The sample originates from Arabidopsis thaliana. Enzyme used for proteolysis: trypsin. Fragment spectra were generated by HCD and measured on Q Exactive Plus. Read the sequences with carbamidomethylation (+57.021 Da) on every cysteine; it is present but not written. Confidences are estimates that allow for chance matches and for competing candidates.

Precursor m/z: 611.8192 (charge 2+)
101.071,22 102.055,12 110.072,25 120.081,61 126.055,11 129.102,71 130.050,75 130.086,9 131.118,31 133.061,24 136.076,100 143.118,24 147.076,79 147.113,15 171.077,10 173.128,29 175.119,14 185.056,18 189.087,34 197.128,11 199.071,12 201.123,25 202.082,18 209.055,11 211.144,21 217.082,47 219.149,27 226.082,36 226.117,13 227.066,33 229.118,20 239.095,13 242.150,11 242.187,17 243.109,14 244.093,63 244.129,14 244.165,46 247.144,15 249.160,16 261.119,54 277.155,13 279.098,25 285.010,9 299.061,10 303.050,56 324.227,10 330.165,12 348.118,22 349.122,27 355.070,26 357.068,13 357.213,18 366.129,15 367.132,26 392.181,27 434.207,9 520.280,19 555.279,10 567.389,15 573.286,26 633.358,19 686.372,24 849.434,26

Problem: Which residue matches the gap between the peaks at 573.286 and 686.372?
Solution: Gap of 113.086 observed, consistent with residue mass 113.084 for leucine or isoleucine (L/I).

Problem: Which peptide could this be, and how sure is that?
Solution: SELKDLYINQ (high, 99%)

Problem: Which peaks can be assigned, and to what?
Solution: 101.071 Q immonium; 102.055 E immonium; 130.050 y1-NH3; 136.076 Y immonium; 147.076 y1; 189.087 a2; 199.071 b2-H2O; 217.082 b2; 243.109 y2-H2O; 244.093 y2-NH3; 261.119 y2; 330.165 b3; 357.213 int(LKD); 392.181 int(DLY); 520.280 int(KDLY); 555.279 b5-H2O; 573.286 b5; 686.372 b6; 849.434 b7

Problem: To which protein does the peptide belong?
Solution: Small ribosomal subunit protein eS7y (RPS7B, Q9M885), residues 39 to 48; it is shared, with other genes numbering 2.